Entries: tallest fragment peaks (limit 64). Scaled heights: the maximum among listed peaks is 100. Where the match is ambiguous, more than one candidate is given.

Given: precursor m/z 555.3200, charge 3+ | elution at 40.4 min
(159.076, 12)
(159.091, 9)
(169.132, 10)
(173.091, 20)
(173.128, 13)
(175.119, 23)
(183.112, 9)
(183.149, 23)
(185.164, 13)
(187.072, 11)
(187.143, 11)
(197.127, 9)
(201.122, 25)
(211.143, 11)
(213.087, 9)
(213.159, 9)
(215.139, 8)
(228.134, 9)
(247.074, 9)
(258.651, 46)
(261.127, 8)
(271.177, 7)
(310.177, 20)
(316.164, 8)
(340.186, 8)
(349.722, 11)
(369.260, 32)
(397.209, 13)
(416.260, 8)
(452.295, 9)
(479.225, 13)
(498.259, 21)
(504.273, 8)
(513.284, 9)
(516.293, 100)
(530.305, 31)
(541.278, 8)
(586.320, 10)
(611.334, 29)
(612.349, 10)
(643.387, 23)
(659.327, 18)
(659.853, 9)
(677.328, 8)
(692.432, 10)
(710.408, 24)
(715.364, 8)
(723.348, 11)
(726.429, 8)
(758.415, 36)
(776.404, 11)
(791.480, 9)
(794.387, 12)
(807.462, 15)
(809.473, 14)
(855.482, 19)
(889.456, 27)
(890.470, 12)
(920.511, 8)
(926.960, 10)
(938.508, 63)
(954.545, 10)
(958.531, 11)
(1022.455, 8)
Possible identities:
1. RVIM[Oxidation]PLEVVLTSYK (almost certain)
Elemental formula: C76H130N18O21S | Calculated mass: 1662.9379 Da | Precursor error: +0.2 ppm | Backbone bonds with an ion: 9 of 13 | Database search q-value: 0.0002 | Residues the ladder does not order: R1-I3, P5-L6, Y13-K14
Identified fragments: {"y2 +YK": 310.177, "y3 +S": 397.209, "y4 +T": 498.259, "y5 +L": 611.334, "y6 +V": 710.408, "y7 +V": 809.473, "y8 +E": 938.508, "b3 +RVI": 369.260, "b4 +M[Oxidation]": 516.293, "b4²⁺": 258.651, "b6 +PL": 726.429, "b7 +E": 855.482, "b8 +V": 954.545, "y7-H2O": 791.480, "y8-H2O": 920.511, "b4-CH4SO": 452.295, "int. PL-CO": 183.149, "int. VI-CO": 185.164, "int. LT-CO": 187.143, "int. LT-H2O": 197.127, "int. PL": 211.143, "int. VI": 213.159, "int. LT": 215.139, "int. IM[Oxidation]": 261.127, "int. PLE": 340.186}

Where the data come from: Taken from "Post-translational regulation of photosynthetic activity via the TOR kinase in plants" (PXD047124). The sample analysed here came from Nicotiana benthamiana. The digestion used trypsin. Instrument: Q Exactive, HCD.